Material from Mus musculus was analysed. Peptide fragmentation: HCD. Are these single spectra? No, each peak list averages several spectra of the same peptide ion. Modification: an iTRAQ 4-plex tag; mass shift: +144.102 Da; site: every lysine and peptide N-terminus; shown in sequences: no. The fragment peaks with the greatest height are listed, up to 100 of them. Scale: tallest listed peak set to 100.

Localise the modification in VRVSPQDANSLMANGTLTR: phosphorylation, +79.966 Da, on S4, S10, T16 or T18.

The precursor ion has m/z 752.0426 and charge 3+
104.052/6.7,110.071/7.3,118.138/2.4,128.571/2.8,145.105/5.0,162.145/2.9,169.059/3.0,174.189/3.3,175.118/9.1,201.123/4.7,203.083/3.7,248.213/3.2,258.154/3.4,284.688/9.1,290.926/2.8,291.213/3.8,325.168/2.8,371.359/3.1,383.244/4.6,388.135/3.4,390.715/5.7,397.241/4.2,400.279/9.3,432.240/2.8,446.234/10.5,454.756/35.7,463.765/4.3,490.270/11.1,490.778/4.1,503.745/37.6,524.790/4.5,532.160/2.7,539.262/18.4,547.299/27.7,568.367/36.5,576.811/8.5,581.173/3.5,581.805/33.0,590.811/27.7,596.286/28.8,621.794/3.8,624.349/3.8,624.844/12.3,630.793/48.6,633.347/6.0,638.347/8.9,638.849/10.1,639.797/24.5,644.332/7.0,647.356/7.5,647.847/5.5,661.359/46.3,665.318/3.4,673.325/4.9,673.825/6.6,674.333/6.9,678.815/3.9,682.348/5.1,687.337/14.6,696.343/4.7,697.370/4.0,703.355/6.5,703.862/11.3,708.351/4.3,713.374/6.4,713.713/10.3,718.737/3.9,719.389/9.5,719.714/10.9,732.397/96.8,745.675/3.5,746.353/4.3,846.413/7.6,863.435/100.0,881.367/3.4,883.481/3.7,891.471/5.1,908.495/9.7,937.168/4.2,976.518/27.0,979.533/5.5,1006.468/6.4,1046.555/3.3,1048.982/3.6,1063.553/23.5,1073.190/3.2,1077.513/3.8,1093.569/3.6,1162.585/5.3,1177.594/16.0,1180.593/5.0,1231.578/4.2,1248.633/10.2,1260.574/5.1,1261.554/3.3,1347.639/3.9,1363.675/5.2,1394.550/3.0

A fit to b7++ at 503.745, b9++ at 596.286 and y10 at 1063.553 is obtained with S4 and not with S10. There is a fit between y6 at 661.359, y7 at 732.397 and y8 at 863.435 and S4, and none between y6 at 661.359, y7 at 732.397 and y8 at 863.435 and T16. y6 at 661.359, y7 at 732.397 and y8 at 863.435 can be explained by S4 but not by T18. Result: site S4, VRVS[+79.9663]PQDANSLMANGTLTR.

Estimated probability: 0.99
What each peak is: 175.118 y1, 661.359 y6, 732.397 y7, 863.435 y8, 976.518 y9, 1063.553 y10, 1177.594 y11, 1248.633 y12, 1363.675 y13, 682.348 y13++, 746.353 y14++, 400.279 b2, 891.471 b6, 446.234 b6++, 1006.468 b7, 503.745 b7++, 1077.513 b8, 539.262 b8++, 596.286 b9++, 639.797 b10++, 696.343 b11++, 258.154 y2-H2O, 644.332 y6-NH3, 846.413 y8-NH3, 673.325 y13-H2O++, 673.825 y13-NH3++, 383.244 b2-NH3, 568.367 b4-H3PO4, 284.688 b4-H3PO4++, 325.168 b4-NH3++, 397.241 b6-H3PO4++, 908.495 b7-H3PO4, 454.756 b7-H3PO4++, 979.533 b8-H3PO4, 490.270 b8-H3PO4++, 1093.569 b9-H3PO4, 1180.593 b10-H3PO4, 1260.574 b10-H2O, 1261.554 b10-NH3, 590.811 b10-H3PO4++, 630.793 b10-H2O++, 647.356 b11-H3PO4++, 687.337 b11-H2O++, 719.389 prec-H3PO4+++, 201.123 internal SL, 203.083 internal MA, 104.052 imm(M), 490.778 b8-H3PO4++ isotope, 674.333 y13-NH3++ isotope, 719.714 prec-H3PO4+++ isotope